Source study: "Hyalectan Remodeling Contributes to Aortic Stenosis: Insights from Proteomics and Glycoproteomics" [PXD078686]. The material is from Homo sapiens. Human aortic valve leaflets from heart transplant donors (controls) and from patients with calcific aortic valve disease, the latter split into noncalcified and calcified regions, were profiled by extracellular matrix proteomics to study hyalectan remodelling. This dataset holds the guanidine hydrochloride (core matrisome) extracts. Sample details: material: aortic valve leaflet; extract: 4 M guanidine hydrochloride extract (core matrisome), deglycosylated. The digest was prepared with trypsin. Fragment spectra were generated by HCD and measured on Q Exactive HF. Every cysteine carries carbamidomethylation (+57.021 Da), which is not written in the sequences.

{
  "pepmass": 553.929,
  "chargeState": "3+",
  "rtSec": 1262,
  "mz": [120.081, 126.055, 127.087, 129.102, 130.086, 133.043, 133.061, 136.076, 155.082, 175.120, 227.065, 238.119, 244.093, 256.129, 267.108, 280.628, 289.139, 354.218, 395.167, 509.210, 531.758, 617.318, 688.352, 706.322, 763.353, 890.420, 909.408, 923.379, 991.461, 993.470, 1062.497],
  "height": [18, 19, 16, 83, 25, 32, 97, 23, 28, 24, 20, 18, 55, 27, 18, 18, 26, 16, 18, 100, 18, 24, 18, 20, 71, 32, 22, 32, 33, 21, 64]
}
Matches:
#1 DQPGTVATSDAHGTFR [high]
PTMs: none
Intensity explained: 34%
Bond coverage: 7 of 15
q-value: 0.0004
Source protein: Cartilage intermediate layer protein 2 (CILP2, Q8IUL8)
Position in protein: 232-247
Taxon: Homo sapiens
Order not shown by the fragments: D1-Q2, P3-V6, S9-D10, H12-F15
What each peak is: 175.120 is y1+, 617.318 is y5+, 688.352 is y6+, 890.420 is y8+, 991.461 is y9+, 1062.497 is y10+, 531.758 is y10++, 244.093 is b2+, 227.065 is b2-NH3+, 238.119 is internal PGT-H2O, 256.129 is internal PGT, 120.081 is immonium F